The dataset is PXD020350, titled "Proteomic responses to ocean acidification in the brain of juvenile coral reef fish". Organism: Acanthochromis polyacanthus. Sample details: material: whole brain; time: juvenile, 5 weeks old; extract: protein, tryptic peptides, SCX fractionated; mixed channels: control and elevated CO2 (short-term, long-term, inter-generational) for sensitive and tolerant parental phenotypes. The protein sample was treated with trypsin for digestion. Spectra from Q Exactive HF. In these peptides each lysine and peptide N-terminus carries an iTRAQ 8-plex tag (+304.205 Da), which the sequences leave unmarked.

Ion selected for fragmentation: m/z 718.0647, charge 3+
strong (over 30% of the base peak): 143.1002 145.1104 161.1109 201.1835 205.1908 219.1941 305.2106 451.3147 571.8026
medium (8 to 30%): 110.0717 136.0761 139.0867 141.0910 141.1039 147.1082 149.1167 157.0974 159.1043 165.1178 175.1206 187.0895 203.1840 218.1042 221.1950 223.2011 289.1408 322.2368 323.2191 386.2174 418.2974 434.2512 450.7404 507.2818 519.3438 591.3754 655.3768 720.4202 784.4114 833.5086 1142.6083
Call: TLHDELEIIEGM[+15.9949]K
Match probability: 98%
Molecular formula: C80[13C]14H158N22[15N]2O30S; Precursor mass error: +0.7 ppm; Bond coverage: 8 of 12; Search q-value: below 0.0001; Precursor neutral mass: 2151.172 Da; Residues whose order the peaks leave open: T1-L2, H3-D4, G11-M12
Interpreted peaks: 451.3147 is y1, 571.8026 is b7++, 305.2106 is intact tag, 110.0717 is immonium H, 450.7404 is b5++, 507.2818 is b6++, 591.3754 is y3-CH4SO, 386.2174 is b4++, 655.3768 is y3, 720.4202 is y4-CH4SO, 1142.6083 is b7, 519.3438 is b2, 784.4114 is y4